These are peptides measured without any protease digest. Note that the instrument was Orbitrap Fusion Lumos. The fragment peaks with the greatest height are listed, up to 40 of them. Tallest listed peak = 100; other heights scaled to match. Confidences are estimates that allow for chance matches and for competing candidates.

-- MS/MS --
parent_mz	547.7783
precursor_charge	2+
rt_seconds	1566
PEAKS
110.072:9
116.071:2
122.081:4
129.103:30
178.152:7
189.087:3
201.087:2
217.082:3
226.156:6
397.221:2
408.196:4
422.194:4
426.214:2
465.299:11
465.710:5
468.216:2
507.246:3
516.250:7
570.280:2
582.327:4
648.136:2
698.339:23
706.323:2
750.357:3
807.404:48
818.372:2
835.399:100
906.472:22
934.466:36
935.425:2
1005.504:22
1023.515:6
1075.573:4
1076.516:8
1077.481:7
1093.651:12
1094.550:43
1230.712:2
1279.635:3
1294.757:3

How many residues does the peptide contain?
Residues: 9.

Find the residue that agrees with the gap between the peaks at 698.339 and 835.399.
The distance between the peaks is 137.060, which fits the residue mass of histidine (H), 137.059.

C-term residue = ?
A (alanine).

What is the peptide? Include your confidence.
REHFQHVAA (0.99)

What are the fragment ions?
mz,ion
835.399,b6
807.404,a6
1094.550,p
934.466,b7
698.339,b5
906.472,a7
1005.504,b8
110.072,imm. H
570.280,b4
818.372,b6-NH3
397.221,y4

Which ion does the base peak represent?
m/z 835.399 is due to b6, that is, the first 6 residues (REHFQH), charge 1+.

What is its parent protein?
Activity-dependent neuroprotector homeobox protein (ADNP, Q9H2P0), residues 186 to 194.

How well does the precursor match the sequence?
That is an error of +0.3 ppm, since the calculated m/z is 547.7781.

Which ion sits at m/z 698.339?
Identity of m/z 698.339: b5 - the first 5 residues (REHFQ), charge 1+.